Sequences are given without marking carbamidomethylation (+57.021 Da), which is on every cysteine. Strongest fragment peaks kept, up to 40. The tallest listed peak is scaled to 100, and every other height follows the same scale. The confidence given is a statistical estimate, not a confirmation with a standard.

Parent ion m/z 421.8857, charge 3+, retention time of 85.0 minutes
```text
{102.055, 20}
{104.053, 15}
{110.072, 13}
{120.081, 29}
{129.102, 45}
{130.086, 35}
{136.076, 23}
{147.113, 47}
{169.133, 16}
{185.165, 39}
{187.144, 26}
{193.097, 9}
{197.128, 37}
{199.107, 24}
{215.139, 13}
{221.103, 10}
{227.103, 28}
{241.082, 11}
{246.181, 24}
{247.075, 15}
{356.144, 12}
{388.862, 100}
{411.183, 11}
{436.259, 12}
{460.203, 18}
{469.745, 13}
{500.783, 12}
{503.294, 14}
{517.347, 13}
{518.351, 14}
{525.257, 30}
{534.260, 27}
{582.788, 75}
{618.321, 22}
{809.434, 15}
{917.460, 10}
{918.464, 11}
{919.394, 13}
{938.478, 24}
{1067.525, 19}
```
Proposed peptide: VPEEMFREVK
How sure: 0.99
Modifications: none; Intensity explained: 67%; Bond coverage: 6 of 9; Precursor neutral mass: 1262.635 Da; Order taken from the database: M5-E8
Marked peaks: 147.113 is y1 | 246.181 is y2 | 809.434 is y6 | 938.478 is y7 | 469.745 is y7 2+ | 1067.525 is y8 | 534.260 is y8 2+ | 582.788 is y9 2+ | 388.862 is y9 3+ | 197.128 is b2 | 129.102 is y1-H2O | 130.086 is y1-NH3 | 525.257 is y8-H2O 2+ | 169.133 is a2 | 199.107 is internal-PE-CO | 227.103 is internal-PE | 356.144 is internal-PEE | 102.055 is imm E | 104.053 is imm M | 120.081 is imm F

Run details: Organism: Homo sapiens. The sample: material: colorectal tissue, microdissected cells (FFPE); clinical group: cancer. Digestion enzyme: trypsin. Fragmented by HCD.